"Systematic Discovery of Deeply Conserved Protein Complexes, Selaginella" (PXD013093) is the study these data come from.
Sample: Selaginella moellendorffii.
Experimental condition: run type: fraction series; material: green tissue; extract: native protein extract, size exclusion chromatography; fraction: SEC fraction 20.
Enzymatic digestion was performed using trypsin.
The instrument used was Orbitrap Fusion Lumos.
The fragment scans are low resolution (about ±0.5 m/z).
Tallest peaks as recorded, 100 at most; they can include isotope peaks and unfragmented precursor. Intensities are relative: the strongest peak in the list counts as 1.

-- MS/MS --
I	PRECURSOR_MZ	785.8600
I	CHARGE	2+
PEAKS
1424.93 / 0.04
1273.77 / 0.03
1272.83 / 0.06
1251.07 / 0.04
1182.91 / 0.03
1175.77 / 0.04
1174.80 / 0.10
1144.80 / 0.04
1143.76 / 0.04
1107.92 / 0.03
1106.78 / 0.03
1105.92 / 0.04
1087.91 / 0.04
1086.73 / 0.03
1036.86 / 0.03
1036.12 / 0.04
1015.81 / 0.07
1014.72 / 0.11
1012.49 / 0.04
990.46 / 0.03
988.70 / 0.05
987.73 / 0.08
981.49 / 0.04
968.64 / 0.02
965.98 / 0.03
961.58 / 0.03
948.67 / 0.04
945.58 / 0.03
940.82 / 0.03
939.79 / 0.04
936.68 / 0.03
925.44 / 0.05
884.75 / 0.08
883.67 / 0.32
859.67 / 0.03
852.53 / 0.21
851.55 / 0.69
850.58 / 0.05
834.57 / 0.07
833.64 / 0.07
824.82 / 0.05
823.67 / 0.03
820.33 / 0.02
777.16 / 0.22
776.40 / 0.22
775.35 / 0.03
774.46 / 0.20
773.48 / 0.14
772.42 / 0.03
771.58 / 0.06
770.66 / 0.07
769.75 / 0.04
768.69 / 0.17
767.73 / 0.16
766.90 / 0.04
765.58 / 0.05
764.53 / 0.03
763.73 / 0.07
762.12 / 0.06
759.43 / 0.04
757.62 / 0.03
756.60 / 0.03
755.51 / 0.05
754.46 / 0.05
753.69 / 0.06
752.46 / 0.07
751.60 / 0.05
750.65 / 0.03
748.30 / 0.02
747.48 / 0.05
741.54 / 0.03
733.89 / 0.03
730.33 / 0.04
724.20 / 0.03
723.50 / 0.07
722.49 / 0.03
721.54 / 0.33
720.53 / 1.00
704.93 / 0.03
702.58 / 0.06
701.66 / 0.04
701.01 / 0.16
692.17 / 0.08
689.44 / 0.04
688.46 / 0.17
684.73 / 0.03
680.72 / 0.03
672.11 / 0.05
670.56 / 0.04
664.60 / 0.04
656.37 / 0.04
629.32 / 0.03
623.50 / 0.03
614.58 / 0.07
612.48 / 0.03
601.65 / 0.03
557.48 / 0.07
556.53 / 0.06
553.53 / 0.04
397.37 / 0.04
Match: AVQEEMYPPESYK
Est. probability: 99%
Other contenders: -
Elemental formula: C70H103N15O24S; Theoretical neutral mass: 1569.7021 Da; Error: +2.1 ppm; Intensity explained: 51%; From protein: Uncharacterized protein (SELMODRAFT_442322, D8RSI1); Protein's organism: Selaginella moellendorffii; Observed mass: 1569.705 Da
Peak labels:
397.37  y3
623.50  y5
720.53  y6
883.67  y7
1014.72  y8
1143.76  y9
1272.83  y10
701.01  y11^2
557.48  b5
688.46  b6
851.55  b7
948.67  b8
1174.80  b10
1424.93  b12
702.58  y6-H2O
692.17  y11-H2O^2
670.56  b6-H2O
833.64  b7-H2O
834.57  b7-NH3
689.44  b6 13C
721.54  y6 13C
852.53  b7 13C
884.75  y7 13C
1015.81  y8 13C
1175.77  b10 13C
1273.77  y10 13C